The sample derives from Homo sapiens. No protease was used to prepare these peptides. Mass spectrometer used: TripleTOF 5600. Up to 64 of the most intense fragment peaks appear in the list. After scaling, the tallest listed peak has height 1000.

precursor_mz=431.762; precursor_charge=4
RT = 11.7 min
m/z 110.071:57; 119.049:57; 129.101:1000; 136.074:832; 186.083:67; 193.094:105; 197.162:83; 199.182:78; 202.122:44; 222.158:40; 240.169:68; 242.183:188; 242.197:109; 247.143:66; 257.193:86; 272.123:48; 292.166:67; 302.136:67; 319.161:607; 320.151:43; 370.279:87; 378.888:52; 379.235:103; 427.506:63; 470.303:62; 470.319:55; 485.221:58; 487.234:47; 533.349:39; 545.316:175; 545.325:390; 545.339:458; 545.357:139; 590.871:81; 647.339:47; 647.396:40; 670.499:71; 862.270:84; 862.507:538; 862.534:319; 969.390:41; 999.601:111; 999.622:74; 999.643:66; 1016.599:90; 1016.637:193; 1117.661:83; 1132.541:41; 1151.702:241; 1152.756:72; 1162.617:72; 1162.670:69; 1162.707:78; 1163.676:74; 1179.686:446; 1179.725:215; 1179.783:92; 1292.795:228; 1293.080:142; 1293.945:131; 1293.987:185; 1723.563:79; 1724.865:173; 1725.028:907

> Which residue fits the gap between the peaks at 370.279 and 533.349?
The two peaks differ by 163.070; this matches tyrosine (Y), residue mass 163.063.

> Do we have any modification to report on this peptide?
No.

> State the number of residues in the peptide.
Number of residues: 15.

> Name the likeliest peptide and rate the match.
KKIYKIGQGYLIKDG
Estimated confidence: very high

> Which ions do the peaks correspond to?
[(129.101, "b2²⁺"), (136.074, "imm Y"), (319.161, "y3"), (862.507, "p²⁺"), (1179.686, "b10"), (545.325, "y5"), (1151.702, "a10"), (1292.795, "b11"), (1016.637, "b9"), (242.183, "internal-KI"), (999.601, "b9-NH3"), (370.279, "b3"), (257.193, "b2"), (1163.676, "b10-NH3 M+1"), (1162.670, "b10-NH3"), (240.169, "b2-NH3"), (302.136, "y3-NH3"), (186.083, "internal-GQ"), (292.166, "internal-YK"), (427.506, "p-NH3⁴⁺"), (470.303, "internal-LIKD"), (533.349, "b4")]